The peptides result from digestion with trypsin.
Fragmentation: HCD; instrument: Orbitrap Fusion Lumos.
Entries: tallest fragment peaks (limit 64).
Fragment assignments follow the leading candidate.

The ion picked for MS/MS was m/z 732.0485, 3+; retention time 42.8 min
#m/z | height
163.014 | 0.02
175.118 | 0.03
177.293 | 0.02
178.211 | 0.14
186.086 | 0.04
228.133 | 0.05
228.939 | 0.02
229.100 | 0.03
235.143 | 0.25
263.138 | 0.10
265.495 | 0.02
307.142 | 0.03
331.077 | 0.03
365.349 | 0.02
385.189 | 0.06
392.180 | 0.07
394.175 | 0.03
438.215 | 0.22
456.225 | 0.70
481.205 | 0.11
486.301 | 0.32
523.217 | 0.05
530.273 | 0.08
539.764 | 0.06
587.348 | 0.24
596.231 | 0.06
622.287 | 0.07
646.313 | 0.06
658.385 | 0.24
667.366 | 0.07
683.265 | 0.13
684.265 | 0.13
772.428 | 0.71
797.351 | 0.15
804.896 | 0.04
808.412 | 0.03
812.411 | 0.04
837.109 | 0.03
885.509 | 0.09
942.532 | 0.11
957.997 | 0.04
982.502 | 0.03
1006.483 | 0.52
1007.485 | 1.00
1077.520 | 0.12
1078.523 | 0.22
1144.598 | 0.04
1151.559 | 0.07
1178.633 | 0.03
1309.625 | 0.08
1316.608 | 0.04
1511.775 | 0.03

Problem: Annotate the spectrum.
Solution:
| m/z | ion |
|---|---|
| 175.118 | y1+ +R |
| 486.301 | y4+ +PTI |
| 587.348 | y5+ +T |
| 658.385 | y6+ +A |
| 772.428 | y7+ +N |
| 885.509 | y8+ +I |
| 942.532 | y9+ +G |
| 263.138 | b2+ +YV |
| 392.180 | b3+ +E |
| 523.217 | b4+ +M |
| 622.287 | b5+ +V |
| 1151.559 | b11+ |
| 1309.625 | b13+ +TG |
| 646.313 | b13-H2O++ |
| 235.143 | a2+ |

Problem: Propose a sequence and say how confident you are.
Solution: {"YVEMVKGMAAATGINATPTIR": "secure"}